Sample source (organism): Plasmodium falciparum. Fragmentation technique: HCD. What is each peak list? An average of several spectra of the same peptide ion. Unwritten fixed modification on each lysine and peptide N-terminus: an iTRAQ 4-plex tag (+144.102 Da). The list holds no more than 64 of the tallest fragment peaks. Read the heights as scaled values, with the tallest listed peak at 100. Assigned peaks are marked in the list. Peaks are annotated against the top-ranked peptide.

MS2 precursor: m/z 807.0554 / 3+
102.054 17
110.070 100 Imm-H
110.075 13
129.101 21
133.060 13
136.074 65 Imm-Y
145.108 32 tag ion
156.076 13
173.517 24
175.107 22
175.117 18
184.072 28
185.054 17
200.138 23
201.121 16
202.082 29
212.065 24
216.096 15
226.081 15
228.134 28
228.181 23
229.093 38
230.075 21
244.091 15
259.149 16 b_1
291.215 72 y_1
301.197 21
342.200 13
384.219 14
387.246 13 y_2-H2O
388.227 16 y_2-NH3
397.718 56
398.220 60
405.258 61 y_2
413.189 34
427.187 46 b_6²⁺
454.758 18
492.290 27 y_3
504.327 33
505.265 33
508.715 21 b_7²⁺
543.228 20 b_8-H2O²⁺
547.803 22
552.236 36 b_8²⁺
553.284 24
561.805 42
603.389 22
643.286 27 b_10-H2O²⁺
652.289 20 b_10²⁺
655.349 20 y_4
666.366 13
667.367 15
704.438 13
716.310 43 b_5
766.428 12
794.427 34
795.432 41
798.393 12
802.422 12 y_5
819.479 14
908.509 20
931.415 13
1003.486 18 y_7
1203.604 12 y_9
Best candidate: NDNNNHYSLSINSFYSNK
How sure: secure, 99%
Modified residues: only the fixed ones
Calculated monoisotopic mass: 2418.1444 Da
Matched intensity: 40%
Cleavages seen: 13 of 17
Protein's organism: Plasmodium falciparum